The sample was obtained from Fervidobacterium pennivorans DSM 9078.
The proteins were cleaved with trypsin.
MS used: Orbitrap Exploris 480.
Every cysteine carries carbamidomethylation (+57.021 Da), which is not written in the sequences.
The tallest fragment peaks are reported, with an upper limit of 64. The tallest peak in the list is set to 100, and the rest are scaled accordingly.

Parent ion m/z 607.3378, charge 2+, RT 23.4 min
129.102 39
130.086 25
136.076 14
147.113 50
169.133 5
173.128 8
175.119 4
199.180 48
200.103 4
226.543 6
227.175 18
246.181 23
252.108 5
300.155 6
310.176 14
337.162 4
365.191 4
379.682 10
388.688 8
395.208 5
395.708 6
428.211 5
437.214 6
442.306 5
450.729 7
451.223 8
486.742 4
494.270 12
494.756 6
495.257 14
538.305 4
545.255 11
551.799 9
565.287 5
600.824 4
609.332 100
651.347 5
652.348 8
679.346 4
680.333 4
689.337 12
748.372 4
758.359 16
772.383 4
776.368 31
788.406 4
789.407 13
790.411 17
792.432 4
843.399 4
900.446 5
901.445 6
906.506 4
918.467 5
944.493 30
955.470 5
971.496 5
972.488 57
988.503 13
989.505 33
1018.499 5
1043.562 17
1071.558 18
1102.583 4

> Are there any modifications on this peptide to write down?
No modifications to list.

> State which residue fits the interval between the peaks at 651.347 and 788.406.
The gap amounts to 137.059; the matching residue is histidine (H) at residue mass 137.059.

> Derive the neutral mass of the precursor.
1212.661 Da, the result of (m/z minus 1.00728) times 2.

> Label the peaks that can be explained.
y1 (147.11) | y2 (310.18) | y5 (651.35) | y6 (788.41) | b2 (227.18) | y1-18 (129.10) | y1-17 (130.09) | a2 (199.18) | int(AQH) (337.16) | int(HNL) (365.19) | Imm-Y (136.08)

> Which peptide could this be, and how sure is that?
IIAQHNLNYK (secure, 99%)

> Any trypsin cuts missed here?
It has none.